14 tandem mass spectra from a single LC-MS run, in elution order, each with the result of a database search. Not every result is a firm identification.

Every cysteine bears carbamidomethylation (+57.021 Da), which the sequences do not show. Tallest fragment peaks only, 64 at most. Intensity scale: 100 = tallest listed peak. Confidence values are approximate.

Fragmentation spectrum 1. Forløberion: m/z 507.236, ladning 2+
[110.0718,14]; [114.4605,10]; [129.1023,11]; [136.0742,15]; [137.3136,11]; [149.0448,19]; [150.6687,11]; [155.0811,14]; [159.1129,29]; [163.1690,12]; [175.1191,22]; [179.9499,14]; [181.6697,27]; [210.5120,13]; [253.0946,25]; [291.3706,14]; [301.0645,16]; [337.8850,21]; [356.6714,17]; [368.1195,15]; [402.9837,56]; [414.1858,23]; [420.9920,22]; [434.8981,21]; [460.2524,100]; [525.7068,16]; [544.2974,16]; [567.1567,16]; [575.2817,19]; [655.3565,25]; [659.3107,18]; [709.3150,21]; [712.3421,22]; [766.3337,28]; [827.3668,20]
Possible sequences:
1. SVDHDPTSR [high, 90%]
Modifications: none
Monoisotopic mass: 1012.4574 Da
Neutral mass: 1012.457 Da
Fragment matches: 110.07 imm(H); 159.11 a2; 175.12 y1; 356.67 y6(2+); 368.12 DHD internal; 414.19 y7(2+); 460.25 y4; 575.28 y5; 712.34 y6; 827.37 y7

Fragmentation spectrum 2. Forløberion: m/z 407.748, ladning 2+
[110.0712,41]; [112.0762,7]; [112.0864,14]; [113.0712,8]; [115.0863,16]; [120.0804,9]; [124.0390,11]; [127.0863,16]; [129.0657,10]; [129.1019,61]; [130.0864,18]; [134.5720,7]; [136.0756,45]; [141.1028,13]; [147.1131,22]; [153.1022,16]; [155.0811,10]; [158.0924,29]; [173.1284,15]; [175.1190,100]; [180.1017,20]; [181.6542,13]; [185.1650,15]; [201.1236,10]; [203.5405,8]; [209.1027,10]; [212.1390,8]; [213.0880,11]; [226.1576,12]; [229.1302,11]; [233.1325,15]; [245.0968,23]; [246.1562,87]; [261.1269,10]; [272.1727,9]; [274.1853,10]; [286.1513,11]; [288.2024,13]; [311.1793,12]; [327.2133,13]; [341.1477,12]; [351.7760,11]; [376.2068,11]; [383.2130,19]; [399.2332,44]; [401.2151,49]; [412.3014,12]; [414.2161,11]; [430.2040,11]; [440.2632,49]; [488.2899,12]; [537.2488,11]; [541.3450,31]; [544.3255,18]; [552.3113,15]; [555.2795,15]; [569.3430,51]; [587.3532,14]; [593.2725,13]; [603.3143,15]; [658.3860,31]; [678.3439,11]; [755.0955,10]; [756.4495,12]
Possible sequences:
1. RAVIEAR [high, 95%]
Modifications: none
Monoisotopic mass: 813.4821 Da
Neutral mass: 813.481 Da
Fragment matches: 112.09 imm(R-NH3); 158.09 y1-NH3; 175.12 y1; 212.14 b4-NH3(2+); 229.13 y2-NH3; 246.16 y2; 327.21 b3; 399.23 precursor-NH3(2+); 488.29 y4; 541.35 a5; 552.31 b5-NH3; 569.34 b5; 587.35 y5; 658.39 y6

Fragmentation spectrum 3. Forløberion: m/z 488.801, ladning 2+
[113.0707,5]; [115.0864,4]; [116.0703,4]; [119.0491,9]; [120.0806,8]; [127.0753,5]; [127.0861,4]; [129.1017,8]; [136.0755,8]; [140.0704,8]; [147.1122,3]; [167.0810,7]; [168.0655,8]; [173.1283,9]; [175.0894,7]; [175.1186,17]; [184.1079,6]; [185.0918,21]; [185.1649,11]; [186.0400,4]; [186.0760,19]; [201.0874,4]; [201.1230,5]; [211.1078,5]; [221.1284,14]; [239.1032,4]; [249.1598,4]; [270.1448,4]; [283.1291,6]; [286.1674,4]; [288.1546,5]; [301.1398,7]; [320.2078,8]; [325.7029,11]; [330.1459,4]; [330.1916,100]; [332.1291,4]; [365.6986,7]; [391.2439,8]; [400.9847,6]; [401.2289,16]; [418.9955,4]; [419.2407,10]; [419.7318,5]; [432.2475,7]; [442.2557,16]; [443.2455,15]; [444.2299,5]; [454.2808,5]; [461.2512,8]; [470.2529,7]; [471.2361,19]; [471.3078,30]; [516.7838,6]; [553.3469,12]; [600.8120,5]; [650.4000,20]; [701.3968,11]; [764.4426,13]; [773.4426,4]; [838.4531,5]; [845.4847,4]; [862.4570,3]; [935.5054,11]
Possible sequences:
1. IVNPPAPLR [high, 90%]
Modifications: none
Monoisotopic mass: 975.5866 Da
Neutral mass: 975.587 Da
Fragment matches: 175.12 y1; 185.16 a2; 325.70 y6(2+); 553.35 y5; 650.40 y6; 764.44 y7

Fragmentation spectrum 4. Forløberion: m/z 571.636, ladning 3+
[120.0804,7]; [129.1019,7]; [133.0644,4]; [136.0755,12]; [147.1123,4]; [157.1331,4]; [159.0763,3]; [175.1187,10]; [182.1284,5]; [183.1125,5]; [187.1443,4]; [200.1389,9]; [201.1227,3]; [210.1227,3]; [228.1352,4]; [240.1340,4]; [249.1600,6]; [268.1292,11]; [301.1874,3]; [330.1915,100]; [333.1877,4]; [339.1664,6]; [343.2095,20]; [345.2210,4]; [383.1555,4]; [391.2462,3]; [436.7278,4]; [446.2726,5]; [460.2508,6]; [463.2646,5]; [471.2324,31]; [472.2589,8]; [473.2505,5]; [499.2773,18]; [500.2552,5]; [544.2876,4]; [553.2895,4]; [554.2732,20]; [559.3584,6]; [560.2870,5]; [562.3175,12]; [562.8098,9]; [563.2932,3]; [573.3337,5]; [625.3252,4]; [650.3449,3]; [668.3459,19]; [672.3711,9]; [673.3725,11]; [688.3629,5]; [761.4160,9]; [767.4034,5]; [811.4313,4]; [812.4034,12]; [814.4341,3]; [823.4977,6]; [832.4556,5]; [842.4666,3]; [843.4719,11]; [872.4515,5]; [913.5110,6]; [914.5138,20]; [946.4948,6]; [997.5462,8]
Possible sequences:
1. KQGGEPAVNASDLIASR [very high, 99%]
Modifications: none
Monoisotopic mass: 1711.8853 Da
Neutral mass: 1711.886 Da
Fragment matches: 120.08 b2-H2O(2+); 175.12 y1; 240.13 b2-NH3; 333.19 y3; 446.27 y4; 500.26 b5; 559.36 y5; 668.35 b7; 761.42 y7; 767.40 b8; 814.43 y8-H2O; 832.46 y8; 946.49 y9

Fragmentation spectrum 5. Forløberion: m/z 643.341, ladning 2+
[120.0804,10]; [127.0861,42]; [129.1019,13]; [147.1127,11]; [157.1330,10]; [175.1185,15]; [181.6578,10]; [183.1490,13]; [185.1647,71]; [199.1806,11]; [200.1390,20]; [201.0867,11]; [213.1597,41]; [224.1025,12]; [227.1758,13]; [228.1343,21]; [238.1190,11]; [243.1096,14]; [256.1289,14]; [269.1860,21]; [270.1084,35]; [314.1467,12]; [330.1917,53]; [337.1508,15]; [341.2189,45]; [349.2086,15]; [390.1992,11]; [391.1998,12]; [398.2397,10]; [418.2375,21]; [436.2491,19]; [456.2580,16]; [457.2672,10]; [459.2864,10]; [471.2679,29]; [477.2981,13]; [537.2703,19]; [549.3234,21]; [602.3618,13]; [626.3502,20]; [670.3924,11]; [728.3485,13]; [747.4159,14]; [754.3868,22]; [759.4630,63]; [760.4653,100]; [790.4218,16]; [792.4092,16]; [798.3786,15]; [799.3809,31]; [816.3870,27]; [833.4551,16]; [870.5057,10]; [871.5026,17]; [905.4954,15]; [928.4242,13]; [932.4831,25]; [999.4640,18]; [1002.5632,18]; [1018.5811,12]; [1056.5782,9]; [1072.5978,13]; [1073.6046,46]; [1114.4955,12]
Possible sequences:
1. ALTLAPVDGDTGR [very low, 30%]
Neutral mass: 1284.667 Da
Fragment matches: 157.13 a2; 175.12 y1; 798.38 y8-H2O; 816.39 y8
Further peaks fit a co-eluting peptide: VLANQPISLTTK/2 at m/z 642.88, with 147.11 y1; 213.16 b2; 349.21 y3; 398.24 b4; 549.32 y5; 759.46 y7; 1072.60 y10

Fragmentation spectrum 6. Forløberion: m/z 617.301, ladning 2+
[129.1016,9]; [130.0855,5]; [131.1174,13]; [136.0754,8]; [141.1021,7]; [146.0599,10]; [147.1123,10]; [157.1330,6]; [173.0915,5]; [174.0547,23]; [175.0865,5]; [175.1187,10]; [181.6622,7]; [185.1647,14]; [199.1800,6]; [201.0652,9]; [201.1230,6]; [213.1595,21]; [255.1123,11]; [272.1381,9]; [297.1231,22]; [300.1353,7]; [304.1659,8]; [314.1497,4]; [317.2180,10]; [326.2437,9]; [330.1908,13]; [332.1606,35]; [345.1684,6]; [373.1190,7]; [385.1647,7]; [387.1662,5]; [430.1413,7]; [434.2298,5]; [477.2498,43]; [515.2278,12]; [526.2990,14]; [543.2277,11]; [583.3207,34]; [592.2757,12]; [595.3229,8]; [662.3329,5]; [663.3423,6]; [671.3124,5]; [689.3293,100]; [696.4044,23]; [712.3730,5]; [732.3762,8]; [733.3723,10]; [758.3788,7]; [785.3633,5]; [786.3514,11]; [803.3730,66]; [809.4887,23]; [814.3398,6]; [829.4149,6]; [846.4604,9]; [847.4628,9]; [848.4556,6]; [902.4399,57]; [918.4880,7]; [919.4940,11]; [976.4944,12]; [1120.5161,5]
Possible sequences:
1. EQFAYLSYGR [moderate, 75%]
Neutral mass: 1232.587 Da
Fragment matches: 136.08 imm(Y); 175.12 y1; 387.17 b3-H2O; 595.32 y5; 758.38 y6; 829.41 y7; 976.49 y8

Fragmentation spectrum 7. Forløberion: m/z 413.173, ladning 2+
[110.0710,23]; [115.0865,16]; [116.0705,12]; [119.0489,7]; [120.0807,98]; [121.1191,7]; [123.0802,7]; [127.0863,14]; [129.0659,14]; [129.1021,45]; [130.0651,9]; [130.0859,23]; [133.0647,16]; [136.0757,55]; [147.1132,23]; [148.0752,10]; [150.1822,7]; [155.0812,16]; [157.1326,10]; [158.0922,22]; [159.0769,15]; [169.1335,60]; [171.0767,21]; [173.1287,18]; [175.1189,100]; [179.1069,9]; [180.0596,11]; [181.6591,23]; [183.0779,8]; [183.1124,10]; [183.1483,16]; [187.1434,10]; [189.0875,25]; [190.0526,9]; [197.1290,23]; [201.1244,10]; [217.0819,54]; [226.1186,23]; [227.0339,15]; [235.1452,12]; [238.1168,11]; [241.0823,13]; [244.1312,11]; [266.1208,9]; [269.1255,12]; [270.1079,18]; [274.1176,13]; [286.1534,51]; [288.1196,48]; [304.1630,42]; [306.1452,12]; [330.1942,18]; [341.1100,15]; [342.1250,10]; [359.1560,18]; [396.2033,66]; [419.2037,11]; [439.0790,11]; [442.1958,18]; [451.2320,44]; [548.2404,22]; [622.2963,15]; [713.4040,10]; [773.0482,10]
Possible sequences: unknown
Neutral mass: 824.331 Da

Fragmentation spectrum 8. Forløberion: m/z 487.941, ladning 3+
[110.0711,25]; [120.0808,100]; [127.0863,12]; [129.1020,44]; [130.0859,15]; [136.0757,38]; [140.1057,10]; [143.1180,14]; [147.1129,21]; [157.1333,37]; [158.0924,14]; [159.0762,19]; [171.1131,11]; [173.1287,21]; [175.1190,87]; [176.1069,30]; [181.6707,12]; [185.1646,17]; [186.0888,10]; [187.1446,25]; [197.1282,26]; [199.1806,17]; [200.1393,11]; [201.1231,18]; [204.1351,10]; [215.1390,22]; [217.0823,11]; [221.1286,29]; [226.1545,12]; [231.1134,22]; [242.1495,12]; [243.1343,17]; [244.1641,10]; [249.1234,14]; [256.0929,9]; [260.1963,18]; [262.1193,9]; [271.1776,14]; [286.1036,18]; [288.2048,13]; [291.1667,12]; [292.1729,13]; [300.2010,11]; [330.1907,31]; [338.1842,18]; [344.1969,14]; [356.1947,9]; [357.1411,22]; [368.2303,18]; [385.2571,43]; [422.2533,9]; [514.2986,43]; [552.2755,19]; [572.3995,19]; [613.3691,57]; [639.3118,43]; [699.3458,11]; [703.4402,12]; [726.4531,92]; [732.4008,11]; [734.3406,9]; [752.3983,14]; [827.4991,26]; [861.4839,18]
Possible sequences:
1. QQVIQLLSGYQGK [high, 90%]
Modifications: none
Monoisotopic mass: 1460.7987 Da
Neutral mass: 1460.801 Da
Fragment matches: 129.10 y1-H2O; 130.09 y1-NH3; 136.08 imm(Y); 147.11 y1; 204.14 y2; 338.18 b3-H2O; 356.19 b3; 552.28 y5; 639.31 y6; 752.40 y7

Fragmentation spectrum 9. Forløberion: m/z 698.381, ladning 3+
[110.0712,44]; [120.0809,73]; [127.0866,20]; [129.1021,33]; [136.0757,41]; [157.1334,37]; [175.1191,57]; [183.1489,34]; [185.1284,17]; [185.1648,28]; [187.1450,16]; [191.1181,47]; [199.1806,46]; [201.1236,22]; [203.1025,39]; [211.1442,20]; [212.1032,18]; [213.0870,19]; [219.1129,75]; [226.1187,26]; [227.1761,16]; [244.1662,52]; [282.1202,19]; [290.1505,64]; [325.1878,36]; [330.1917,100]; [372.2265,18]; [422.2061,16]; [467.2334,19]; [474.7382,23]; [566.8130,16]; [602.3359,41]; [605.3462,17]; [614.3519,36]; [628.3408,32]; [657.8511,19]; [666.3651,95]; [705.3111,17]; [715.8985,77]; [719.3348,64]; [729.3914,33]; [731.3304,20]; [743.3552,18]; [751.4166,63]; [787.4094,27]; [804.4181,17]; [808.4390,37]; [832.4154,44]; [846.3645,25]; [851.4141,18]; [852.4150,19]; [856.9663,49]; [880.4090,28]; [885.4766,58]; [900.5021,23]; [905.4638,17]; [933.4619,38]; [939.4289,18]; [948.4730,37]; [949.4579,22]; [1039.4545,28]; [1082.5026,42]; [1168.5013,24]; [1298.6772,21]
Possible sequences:
1. [Gln->pyro-Glu]-QVLGPNAVQAGSLNRPGYLR [very high, 99%]
Modifications: cyclisation to pyroglutamate on the N-terminus
Monoisotopic mass: 2092.1178 Da
Neutral mass: 2092.121 Da
Fragment matches: 136.08 imm(Y); 175.12 y1; 566.81 y10(2+); 602.34 y11(2+); 605.35 y5; 657.85 y12-NH3(2+); 666.37 y12(2+); 715.90 y13(2+); 751.42 y14(2+); 808.44 y15(2+); 856.97 y16(2+); 885.48 y17(2+)

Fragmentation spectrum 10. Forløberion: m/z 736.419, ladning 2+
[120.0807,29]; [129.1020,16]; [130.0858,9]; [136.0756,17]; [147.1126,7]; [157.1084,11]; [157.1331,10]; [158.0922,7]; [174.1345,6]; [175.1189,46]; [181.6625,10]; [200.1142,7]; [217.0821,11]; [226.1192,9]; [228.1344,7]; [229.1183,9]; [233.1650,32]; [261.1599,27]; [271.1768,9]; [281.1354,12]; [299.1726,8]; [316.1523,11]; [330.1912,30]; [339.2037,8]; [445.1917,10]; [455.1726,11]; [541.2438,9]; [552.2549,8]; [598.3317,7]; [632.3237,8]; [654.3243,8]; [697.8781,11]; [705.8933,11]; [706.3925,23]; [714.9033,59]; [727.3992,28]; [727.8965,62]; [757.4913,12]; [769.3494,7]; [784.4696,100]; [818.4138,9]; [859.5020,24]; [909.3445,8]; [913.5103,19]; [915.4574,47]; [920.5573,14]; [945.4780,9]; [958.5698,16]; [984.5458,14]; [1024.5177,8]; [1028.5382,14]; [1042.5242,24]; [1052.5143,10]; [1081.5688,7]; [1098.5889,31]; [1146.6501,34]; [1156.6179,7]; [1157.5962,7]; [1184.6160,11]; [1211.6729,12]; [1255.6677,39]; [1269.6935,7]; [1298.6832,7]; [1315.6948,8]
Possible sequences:
1. LFINAEPGAIITGR [high, 90%]
Modifications: none
Monoisotopic mass: 1470.8195 Da
Neutral mass: 1470.823 Da
Fragment matches: 120.08 imm(F); 157.11 y1-H2O; 158.09 y1-NH3; 175.12 y1; 226.12 PGA internal; 233.17 a2; 261.16 b2; 299.17 INA internal; 339.20 PGAI internal; 727.90 precursor-NH3(2+); 784.47 y8; 913.51 y9; 984.55 y10; 1081.57 y11-NH3; 1098.59 y11; 1211.67 y12
Further peaks fit a co-eluting peptide: TDVELPWEQLDK/2 at m/z 736.87, with 147.11 y1; 217.08 b2; 316.15 b3; 445.19 b4; 632.32 y5; 915.46 y7; 1028.54 y8

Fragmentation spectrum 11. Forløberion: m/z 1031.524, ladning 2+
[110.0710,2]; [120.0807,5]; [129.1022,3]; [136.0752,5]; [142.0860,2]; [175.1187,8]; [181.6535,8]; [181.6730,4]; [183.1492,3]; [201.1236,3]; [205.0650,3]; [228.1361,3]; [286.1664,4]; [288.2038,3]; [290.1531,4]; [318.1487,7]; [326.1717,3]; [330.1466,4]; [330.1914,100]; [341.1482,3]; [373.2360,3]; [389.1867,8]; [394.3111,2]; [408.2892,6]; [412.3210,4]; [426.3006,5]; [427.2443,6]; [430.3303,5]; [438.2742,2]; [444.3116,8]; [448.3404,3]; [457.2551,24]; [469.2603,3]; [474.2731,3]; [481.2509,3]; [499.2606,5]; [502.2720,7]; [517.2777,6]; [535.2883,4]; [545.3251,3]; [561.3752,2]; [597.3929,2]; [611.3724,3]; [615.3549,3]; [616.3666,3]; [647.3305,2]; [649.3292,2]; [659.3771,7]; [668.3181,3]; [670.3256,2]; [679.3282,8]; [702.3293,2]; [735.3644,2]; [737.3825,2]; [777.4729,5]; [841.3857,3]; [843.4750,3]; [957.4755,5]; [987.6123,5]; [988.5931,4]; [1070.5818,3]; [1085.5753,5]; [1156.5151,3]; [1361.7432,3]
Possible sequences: unassigned
Neutral mass: 2061.033 Da

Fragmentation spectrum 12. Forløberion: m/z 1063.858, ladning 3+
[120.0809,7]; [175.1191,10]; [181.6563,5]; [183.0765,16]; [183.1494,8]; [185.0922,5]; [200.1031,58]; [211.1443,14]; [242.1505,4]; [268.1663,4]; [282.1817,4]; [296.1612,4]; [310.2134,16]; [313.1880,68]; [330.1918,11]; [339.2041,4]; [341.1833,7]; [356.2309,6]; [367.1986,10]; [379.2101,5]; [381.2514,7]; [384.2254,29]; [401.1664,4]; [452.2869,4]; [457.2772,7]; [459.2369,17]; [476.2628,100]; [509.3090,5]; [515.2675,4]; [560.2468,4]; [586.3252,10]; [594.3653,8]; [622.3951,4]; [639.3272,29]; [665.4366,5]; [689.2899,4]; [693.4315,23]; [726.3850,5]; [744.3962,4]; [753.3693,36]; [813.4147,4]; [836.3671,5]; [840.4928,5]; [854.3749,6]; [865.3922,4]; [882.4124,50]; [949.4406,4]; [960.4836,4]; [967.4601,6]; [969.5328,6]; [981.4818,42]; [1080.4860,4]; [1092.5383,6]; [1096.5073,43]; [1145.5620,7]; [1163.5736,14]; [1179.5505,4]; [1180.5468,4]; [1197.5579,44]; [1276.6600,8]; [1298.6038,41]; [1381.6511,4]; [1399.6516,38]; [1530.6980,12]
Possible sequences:
1. AQLAPLVFEGTSFGGALMTTTDVENYPGFR [very high, 99%]
Modifications: none
Monoisotopic mass: 3188.5489 Da
Neutral mass: 3188.552 Da
Fragment matches: 120.08 imm(F); 175.12 y1; 183.08 b2-NH3; 183.15 PL-CO internal; 200.10 b2; 211.14 PL internal; 242.15 QL internal; 282.18 LAP internal; 296.16 b3-NH3; 310.21 PLV internal; 313.19 b3; 356.23 a4; 367.20 b4-NH3; 379.21 y3; 381.25 APLV internal; 384.23 b4; 459.24 y4-NH3; 476.26 y4; 586.33 PLVFE internal; 594.37 b6; 639.33 y5; 665.44 a7; 693.43 b7; 753.37 y6; 840.49 b8; 865.39 y7-NH3; 882.41 y7; 981.48 y8; 1096.51 y9; 1179.55 y10-H2O; 1180.55 y10-H2O M+1; 1197.56 y10; 1298.60 y11; 1381.65 y12-H2O; 1399.65 y12; 1530.70 y13

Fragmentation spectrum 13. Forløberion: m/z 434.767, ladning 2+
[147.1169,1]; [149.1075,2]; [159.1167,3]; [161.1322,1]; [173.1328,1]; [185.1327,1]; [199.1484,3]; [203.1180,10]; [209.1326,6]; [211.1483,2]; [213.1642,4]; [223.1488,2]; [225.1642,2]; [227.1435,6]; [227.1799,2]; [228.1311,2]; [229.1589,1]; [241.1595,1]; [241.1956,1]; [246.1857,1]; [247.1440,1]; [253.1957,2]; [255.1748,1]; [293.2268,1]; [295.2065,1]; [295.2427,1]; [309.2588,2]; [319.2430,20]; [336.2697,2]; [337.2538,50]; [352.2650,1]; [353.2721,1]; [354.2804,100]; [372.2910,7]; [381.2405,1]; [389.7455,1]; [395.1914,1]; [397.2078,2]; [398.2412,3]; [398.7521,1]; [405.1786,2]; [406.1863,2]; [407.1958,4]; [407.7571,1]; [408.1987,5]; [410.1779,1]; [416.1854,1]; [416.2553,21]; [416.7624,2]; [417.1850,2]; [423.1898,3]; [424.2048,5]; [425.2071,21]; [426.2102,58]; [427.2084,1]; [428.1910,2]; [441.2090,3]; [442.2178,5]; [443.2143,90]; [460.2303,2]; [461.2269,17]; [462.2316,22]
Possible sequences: unassigned
Neutral mass: 867.519 Da

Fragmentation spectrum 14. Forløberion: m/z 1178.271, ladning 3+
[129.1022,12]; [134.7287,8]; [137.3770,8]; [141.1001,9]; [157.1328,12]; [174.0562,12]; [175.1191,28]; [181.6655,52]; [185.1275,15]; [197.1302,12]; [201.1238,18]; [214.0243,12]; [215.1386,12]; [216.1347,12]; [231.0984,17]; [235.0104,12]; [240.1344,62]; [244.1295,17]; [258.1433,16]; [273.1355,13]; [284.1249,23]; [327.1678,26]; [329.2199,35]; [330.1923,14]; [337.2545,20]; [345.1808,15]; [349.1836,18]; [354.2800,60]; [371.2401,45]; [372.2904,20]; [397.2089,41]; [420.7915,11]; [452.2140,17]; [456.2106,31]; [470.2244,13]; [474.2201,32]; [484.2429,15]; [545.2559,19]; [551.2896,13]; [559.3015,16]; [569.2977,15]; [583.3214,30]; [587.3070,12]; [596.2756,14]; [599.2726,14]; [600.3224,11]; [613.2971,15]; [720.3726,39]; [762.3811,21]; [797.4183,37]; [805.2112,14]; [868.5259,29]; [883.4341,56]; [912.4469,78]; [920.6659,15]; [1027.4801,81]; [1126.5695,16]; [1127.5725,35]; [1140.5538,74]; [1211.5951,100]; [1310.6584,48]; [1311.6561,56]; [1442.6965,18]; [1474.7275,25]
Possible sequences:
1. ISGVTEPGELSVHYPFPIADLVALDDALTYSSR [high, 90%]
Modifications: none
Monoisotopic mass: 3531.7773 Da
Neutral mass: 3531.791 Da
Fragment matches: 175.12 y1; 201.12 b2; 240.13 b3-H2O; 244.13 SGV internal; 258.14 b3; 284.12 EPG internal; 345.18 SGVT internal; 349.18 y3; 397.21 PGEL internal; 484.24 PGELS internal; 545.26 HYPF internal; 569.30 b6-H2O; 587.31 b6; 596.28 y5-NH3; 613.30 y5; 797.42 y7; 912.45 y8; 1027.48 y9; 1140.55 y10; 1211.60 y11; 1310.66 y12; 1311.66 y12 M+1

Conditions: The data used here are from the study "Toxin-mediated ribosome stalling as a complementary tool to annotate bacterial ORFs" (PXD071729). Species: Mycobacterium tuberculosis H37Rv. Enzymatic digestion was performed using trypsin. Measurements were performed with Orbitrap Eclipse as the instrument.